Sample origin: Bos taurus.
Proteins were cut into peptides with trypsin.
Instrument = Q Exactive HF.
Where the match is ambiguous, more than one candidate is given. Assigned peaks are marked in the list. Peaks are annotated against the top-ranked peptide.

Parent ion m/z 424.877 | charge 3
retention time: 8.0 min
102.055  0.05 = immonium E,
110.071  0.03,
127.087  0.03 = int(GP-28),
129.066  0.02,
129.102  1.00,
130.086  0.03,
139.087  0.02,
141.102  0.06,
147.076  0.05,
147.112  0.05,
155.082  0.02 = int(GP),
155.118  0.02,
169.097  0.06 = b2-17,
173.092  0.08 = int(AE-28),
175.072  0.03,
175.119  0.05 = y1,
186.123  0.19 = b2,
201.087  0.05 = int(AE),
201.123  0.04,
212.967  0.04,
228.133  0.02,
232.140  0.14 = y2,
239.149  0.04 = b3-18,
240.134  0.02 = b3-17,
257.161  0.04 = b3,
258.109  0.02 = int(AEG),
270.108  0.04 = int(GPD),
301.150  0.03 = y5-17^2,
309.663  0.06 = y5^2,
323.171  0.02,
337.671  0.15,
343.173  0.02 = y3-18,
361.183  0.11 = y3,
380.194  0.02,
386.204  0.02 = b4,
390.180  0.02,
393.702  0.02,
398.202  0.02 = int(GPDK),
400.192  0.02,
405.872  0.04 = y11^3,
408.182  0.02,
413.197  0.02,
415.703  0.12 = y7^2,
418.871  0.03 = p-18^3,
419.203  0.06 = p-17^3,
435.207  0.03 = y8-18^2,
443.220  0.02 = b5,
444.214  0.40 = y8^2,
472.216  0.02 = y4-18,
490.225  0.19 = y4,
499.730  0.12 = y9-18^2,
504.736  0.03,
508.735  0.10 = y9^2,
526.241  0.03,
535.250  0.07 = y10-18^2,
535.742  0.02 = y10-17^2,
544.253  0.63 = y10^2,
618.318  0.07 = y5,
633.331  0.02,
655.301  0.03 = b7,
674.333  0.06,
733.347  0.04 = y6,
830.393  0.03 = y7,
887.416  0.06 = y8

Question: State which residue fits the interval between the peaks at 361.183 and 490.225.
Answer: The residue matching the gap of 129.042 is glutamate (E), residue mass 129.043.

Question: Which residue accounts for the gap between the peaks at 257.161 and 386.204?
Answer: It works out to 129.043, which fits glutamate (E) (residue mass 129.043).

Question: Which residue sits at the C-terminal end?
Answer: R, arginine.

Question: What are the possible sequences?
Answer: GKAEGPDKEEGR, near certain